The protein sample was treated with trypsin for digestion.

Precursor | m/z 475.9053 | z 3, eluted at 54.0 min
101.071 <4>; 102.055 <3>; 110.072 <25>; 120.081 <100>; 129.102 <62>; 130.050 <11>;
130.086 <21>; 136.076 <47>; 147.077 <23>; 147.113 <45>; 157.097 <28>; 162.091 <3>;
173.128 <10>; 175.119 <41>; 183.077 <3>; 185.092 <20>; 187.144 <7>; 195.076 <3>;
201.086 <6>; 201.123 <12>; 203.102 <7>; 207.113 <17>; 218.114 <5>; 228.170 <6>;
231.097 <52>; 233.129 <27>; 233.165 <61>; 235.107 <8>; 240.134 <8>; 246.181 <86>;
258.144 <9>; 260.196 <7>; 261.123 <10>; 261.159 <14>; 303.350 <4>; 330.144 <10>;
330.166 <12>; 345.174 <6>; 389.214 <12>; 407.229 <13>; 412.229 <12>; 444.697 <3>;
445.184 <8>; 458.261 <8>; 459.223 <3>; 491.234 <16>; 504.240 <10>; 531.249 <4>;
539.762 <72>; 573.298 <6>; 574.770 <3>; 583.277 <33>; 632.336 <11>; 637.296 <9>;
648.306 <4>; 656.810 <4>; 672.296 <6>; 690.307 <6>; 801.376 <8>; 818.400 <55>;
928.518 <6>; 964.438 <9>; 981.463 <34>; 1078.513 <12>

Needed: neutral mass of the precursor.
1424.694 Da, which is the difference m/z − 1.00728 multiplied by 3.

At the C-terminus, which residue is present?
Residue: lysine (K).

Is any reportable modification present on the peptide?
No, there is none to report.

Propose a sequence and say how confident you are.
LFSPYGEKDNQK (prob. 99%)

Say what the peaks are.
imm. Q at 101.071 | imm. E at 102.055 | imm. F at 120.081 | y1-H2O at 129.102 | y1-NH3 at 130.086 | imm. Y at 136.076 | y1 at 147.113 | internal-SP-CO at 157.097 | internal-SP at 185.092 | internal-FS-CO at 207.113 | internal-PY-CO at 233.129 | a2 at 233.165 | internal-FS at 235.107 | y2-NH3 at 258.144 | internal-PY at 261.123 | b2 at 261.159 | y3 at 389.214 | y8++ at 491.234 | y4 at 504.240 | y9-NH3++ at 531.249 | y9++ at 539.762 | y10++ at 583.277 | y5 at 632.336 | y11++ at 656.810 | internal-PYGEKD at 690.307 | y7-NH3 at 801.376 | y7 at 818.400 | y8-NH3 at 964.438 | y8 at 981.463 | y9 at 1078.513

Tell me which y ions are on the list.
y1, y3, y4, y5, y7, y8, y9, y10 and y11.